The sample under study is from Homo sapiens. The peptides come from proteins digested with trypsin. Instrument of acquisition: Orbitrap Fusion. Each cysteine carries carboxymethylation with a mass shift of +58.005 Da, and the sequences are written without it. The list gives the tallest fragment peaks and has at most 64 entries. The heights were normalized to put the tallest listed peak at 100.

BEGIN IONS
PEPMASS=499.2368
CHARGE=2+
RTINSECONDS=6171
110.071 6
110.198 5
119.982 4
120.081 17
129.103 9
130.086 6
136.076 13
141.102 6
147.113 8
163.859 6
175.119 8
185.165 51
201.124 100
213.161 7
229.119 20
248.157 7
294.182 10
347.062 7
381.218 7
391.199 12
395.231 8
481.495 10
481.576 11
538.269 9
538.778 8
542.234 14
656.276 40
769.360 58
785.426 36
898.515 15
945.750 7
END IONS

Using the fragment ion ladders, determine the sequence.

The 2+ precursor ion, m/z 499.2368, has neutral mass 996.459 Da.

y series read C-terminus first; origin at water plus a proton (19.018):
y1 147.113: +128.095 = K
y2 294.182: +147.069 = F
y3 381.218: +87.036 = S
y4 542.234: +161.016 = C(+58.01)
y5 656.276: +114.042 = N
y6 769.360: +113.084 = L/I
How far from the last y ion to MH+? 228.11 = a gap that may be D + L/I, or E + V, or M + P (this step gives no order)

Together the steps give <228.11>LNCSFK, with each open stretch written as its mass. Leu and Ile weigh the same, so both are written L.

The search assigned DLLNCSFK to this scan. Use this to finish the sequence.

228.11: DL, 228.111 by calculation
Peptide mass: 996.459 Da (calculated).

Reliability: 99%
Labelled peaks:
* 120.081 = F immonium
* 129.103 = y1-H2O
* 130.086 = y1-NH3
* 147.113 = y1
* 201.124 = a2
* 229.119 = b2
* 294.182 = y2
* 381.218 = y3
* 542.234 = y4
* 656.276 = y5
* 769.360 = y6